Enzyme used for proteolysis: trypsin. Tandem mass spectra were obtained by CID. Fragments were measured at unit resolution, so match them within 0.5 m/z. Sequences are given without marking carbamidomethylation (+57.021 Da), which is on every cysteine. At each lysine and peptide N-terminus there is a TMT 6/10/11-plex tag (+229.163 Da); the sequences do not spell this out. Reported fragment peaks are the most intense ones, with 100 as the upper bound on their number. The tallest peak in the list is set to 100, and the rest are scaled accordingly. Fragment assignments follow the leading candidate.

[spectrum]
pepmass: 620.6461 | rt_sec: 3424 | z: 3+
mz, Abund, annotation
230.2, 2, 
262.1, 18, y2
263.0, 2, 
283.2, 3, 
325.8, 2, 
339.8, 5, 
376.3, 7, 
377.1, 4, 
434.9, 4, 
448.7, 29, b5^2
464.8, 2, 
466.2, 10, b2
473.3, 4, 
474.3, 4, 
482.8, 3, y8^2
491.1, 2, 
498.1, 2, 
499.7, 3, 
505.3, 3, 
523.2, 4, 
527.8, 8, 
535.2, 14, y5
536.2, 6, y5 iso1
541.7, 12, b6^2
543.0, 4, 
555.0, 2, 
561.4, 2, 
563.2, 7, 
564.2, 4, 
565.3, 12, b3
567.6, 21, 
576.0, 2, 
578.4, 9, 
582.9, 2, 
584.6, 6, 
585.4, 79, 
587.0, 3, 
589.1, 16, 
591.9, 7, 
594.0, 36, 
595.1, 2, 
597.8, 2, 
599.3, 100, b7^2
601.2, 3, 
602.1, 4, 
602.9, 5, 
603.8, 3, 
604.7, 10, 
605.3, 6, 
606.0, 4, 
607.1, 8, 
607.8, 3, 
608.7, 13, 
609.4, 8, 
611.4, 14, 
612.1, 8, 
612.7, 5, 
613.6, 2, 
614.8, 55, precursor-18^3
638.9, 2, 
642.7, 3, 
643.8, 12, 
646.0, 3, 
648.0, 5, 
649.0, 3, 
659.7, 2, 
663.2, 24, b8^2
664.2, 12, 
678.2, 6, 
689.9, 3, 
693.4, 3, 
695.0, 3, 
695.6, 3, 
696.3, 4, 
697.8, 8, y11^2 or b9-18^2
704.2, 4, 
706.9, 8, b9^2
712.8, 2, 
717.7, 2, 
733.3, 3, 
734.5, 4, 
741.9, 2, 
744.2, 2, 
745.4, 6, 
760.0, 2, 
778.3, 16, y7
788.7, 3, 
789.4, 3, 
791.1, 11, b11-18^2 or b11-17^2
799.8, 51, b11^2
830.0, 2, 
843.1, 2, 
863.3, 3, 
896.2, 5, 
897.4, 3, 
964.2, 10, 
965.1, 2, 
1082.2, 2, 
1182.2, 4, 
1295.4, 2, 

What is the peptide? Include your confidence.
VHVLW(+31.99)WNESADSR
Estimated probability: 90%
Alternatives: nothing close

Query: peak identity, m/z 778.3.
m/z 778.3 represents y7, namely the last 7 residues (NESADSR), charge 1+.